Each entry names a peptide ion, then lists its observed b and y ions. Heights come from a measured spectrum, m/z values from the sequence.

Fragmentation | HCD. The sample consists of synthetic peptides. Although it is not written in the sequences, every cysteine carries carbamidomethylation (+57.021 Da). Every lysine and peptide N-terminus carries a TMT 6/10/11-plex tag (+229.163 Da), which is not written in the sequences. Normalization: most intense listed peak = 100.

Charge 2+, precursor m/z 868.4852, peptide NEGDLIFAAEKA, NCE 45
(645.304, 100) [b4] / (758.388, 32) [b5] / (344.213, 22) [b1] /
(871.472, 15) [b6] / (447.313, 14) [y2] / (473.256, 14) [b2] /
(647.393, 9) [y4] / (576.355, 8) [y3] / (530.277, 6) [b3] /
(718.430, 6) [y5] / (1018.541, 6) [b7] / (865.498, 4) [y6] /
(1089.578, 2) [b8] / (978.582, 1) [y7]

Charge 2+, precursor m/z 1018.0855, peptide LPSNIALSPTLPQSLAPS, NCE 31
(203.103, 100) [y2] / (1025.619, 96) [b8] / (1336.804, 71) [b11] /
(938.587, 70) [b7] / (825.503, 36) [b6] / (699.367, 22) [y7] /
(754.466, 22) [b5] / (274.140, 20) [y3] / (1223.720, 20) [b10] /
(343.254, 19) [b1] / (641.382, 9) [b4] / (1010.552, 3) [y10] /
(527.339, 2) [b3] / (474.256, 1) [y5] / (1097.584, 1) [y11] /
(1561.915, 1) [b13] / (1833.068, 1) [b16]

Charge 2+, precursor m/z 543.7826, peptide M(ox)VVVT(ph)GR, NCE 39
(175.119, 100) [y1] / (232.140, 83) [y2] / (575.342, 40) [b3] /
(377.206, 30) [b1] / (476.274, 26) [b2] / (674.411, 13) [b4]

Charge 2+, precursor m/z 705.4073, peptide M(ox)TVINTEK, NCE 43
(376.276, 100) [y1] / (720.409, 58) [y4] / (932.561, 56) [y6] /
(606.366, 48) [y3] / (505.318, 42) [y2] / (833.493, 37) [y5] /
(377.206, 21) [b1] / (1033.609, 16) [y7] / (478.253, 15) [b2] /
(577.322, 12) [b3] / (690.406, 4) [b4] / (804.449, 4) [b5]

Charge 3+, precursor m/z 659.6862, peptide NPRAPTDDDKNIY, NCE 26
(491.269, 100) [b7(2+)] / (548.783, 47) [b8(2+)] / (606.296, 37) [b9(2+)] /
(606.801, 18) [y8(2+)] / (299.187, 8) [b3(2+)] / (344.213, 7) [b1] /
(334.706, 6) [b4(2+)] / (766.466, 6) [y4] / (817.423, 3) [y12(2+)] /
(881.493, 3) [y5] / (433.756, 2) [b6(2+)] / (182.081, 1) [y1] /
(295.165, 1) [y2]

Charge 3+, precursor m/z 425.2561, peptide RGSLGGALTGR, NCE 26
(414.748, 100) [b7(2+)] / (333.188, 83) [y3] / (175.119, 48) [y1] /
(379.230, 23) [b6(2+)] / (265.666, 21) [b3(2+)] / (232.140, 19) [y2] /
(222.150, 14) [b2(2+)] / (193.639, 13) [b1(2+)] / (350.719, 13) [b5(2+)] /
(223.640, 9) [y4(2+)] / (322.208, 7) [b4(2+)] / (259.158, 4) [y5(2+)] /
(287.669, 2) [y6(2+)] / (386.271, 2) [b1] / (167.098, 1) [y3(2+)]

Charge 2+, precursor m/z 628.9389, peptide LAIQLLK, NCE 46
(414.291, 100) [b2] / (343.254, 78) [b1] / (655.434, 56) [b4] /
(376.276, 51) [y1] / (527.375, 45) [b3] / (489.360, 33) [y2] /
(602.444, 21) [y3] / (768.518, 14) [b5] / (730.502, 13) [y4] /
(914.624, 7) [y6] / (843.586, 6) [y5] / (881.602, 4) [b6]

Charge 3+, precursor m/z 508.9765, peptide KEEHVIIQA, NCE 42
(491.790, 100) [b4(2+)] / (423.260, 31) [b3(2+)] / (541.324, 27) [b5(2+)] /
(597.866, 5) [b6(2+)] / (358.739, 3) [b2(2+)] / (218.114, 2) [y2] /
(845.513, 2) [b3]